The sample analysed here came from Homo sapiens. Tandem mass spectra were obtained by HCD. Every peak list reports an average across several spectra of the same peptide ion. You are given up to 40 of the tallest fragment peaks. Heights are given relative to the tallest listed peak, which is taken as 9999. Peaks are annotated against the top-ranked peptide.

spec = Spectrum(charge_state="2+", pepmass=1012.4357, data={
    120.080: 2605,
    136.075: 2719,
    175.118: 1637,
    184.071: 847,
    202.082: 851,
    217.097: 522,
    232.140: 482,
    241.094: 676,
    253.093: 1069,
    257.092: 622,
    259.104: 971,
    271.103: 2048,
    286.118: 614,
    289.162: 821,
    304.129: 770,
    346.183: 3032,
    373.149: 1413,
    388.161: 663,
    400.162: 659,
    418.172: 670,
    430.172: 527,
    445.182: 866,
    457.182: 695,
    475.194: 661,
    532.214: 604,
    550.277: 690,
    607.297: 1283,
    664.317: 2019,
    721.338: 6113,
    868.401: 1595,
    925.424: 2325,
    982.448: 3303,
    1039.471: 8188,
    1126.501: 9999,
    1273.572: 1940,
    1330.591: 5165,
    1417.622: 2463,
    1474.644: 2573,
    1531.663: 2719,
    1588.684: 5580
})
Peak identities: 120.08 -> imm(F), 175.12 -> y_1, 184.07 -> b_3-H2O, 202.08 -> b_3, 232.14 -> y_2, 259.10 -> int GGGS, 271.10 -> b_4-H2O, 289.16 -> y_3, 346.18 -> y_4, 418.17 -> b_5-H2O, 475.19 -> b_6-H2O, 532.21 -> b_7-H2O, 550.28 -> y_6, 607.30 -> y_7, 664.32 -> y_8, 721.34 -> y_9, 868.40 -> y_10, 925.42 -> y_11, 982.45 -> y_12, 1039.47 -> y_13, 1126.50 -> y_14, 1273.57 -> y_15, 1330.59 -> y_16, 1588.68 -> y_20
Best match: GGSSFGGGSGFSGGGFGGGGFGGGR (99%)
PTMs: none
Formula: C86H118N28O30
Matched intensity: 76%
Organism: Homo sapiens
Residues the ladder does not order: G1-S3, S4-F5, G6-S9, G20-F21